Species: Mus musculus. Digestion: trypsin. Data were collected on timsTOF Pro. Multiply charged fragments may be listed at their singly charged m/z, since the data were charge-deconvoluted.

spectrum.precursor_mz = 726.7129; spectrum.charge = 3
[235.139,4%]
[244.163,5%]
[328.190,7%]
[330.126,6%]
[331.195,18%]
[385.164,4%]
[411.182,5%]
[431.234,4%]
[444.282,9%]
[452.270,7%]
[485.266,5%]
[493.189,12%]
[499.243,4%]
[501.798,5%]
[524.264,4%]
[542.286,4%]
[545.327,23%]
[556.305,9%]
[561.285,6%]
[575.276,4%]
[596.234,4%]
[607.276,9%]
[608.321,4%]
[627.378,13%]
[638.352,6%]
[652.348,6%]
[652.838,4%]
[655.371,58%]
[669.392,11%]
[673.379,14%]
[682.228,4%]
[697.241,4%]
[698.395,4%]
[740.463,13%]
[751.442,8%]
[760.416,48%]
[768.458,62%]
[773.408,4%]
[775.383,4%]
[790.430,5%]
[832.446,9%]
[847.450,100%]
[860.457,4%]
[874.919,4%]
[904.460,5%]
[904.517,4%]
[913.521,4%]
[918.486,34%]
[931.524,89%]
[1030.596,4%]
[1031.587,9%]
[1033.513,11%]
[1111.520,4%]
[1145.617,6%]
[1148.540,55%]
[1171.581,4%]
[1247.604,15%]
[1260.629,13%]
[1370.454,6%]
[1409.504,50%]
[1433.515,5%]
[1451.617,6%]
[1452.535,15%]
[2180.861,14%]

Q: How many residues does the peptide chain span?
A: Peptide length = 20 residues.

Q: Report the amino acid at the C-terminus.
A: K = lysine.

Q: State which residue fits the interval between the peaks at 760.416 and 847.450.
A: Gap 87.034: serine (S), residue mass 87.032.

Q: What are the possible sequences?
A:
1) VKQEGILYVDDASSQTISPK [0.99]

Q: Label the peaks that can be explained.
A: 244.16 = y2; 328.19 = b6++; 330.13 = int(VDD); 331.20 = y3; 444.28 = y4; 485.27 = b4; 493.19 = int(YVDD); 542.29 = b5; 545.33 = y5; 627.38 = a6; 638.35 = b6-NH3; 655.37 = b6; 673.38 = y6; 740.46 = a7; 751.44 = b7-NH3; 760.42 = y7; 768.46 = b7; 847.45 = y8; 913.52 = b8-H2O; 918.49 = y9; 931.52 = b8; 1030.60 = b9; 1033.51 = y10; 1145.62 = b10; 1148.54 = y11; 1247.60 = y12; 1260.63 = b11

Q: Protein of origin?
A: Laminin subunit alpha-2 (Lama2, Q60675), residues 2851 to 2870.

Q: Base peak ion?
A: m/z 847.450 = y8; the last 8 residues (SSQTISPK), charge 1+.